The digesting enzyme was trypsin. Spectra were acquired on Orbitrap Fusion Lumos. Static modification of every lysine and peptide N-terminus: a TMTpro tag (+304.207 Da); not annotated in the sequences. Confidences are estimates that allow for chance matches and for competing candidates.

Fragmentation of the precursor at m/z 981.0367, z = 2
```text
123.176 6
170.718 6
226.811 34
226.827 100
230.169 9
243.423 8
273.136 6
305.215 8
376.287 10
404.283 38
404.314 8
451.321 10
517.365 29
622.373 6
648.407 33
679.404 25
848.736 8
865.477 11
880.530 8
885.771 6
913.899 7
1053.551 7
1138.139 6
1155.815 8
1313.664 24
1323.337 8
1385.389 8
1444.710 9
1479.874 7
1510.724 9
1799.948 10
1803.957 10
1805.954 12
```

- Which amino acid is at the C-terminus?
  That is lysine (K).

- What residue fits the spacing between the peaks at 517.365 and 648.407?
  The peaks are 131.042 apart, matching methionine (M) with residue mass 131.040.

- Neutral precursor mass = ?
  With 1.00728 as the proton mass, (m/z − 1.00728) × 2 = 1960.059 Da.

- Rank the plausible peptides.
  {"VIMPYSTADGGNK": "confident"}

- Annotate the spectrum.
  intact tag 305.215, a1 376.287, b1 404.283, y1 451.321, b2 517.365, b3 648.407, y4 679.404, y6 865.477, y8 1053.551, y10 1313.664, y11 1444.710

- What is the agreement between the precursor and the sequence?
  Theoretical m/z = 981.0365, thus error = +0.2 ppm.

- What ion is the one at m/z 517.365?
  At m/z 517.365 the ion is b2, which denotes the first 2 residues (VI), charge 1+.

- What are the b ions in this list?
  b1, b2 and b3.

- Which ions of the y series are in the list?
  y1, y4, y6, y8, y10 and y11.